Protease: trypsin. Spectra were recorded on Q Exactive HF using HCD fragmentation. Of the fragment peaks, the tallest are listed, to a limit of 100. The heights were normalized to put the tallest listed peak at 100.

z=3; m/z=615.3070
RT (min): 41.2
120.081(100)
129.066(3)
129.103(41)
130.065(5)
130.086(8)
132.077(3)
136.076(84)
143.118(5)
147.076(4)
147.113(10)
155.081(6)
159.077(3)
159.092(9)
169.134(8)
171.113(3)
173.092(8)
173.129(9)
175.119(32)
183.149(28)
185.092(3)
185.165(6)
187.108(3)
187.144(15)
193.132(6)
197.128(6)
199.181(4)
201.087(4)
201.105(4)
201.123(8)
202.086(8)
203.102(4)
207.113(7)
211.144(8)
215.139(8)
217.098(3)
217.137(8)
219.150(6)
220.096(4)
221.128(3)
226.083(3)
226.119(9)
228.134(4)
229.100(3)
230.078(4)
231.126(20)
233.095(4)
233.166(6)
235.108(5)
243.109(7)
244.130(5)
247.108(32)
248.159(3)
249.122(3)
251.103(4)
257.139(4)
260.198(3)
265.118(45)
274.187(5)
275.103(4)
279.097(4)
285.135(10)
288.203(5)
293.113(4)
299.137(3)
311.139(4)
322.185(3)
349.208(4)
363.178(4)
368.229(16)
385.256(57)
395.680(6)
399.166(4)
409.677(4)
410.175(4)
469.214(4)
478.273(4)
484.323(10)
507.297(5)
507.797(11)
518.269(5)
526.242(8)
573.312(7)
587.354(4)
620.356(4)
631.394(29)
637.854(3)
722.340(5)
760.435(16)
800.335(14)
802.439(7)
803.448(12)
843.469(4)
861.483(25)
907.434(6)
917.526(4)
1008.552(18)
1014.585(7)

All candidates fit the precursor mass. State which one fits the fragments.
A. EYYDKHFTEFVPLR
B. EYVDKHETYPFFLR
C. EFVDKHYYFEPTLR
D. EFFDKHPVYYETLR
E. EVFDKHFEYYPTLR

A, sequence EYYDKHFTEFVPLR. Matching b and y ions: 11 for A, 3 for B, 2 for C, 2 for D and 2 for E.

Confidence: very high
Fragment annotation:
ion	m/z
imm(F)	120.081
imm(Y)	136.076
int. VP-CO	169.134
y1	175.119
int. PL-CO	183.149
y3^2	193.132
int. VP	197.128
int. PL	211.144
int. FT-CO	221.128
int. DK	244.130
int. FT	249.122
int. YD-CO	251.103
int. HF-CO	257.139
a2	265.118
b2-H2O	275.103
int. YD	279.097
int. HF	285.135
y2	288.203
b2	293.113
y3-NH3	368.229
y3	385.256
b6-H2O^2	409.677
y4	484.323
y9^2	573.312
y5	631.394
y6	760.435
y7-H2O	843.469
y7	861.483
y8	1008.552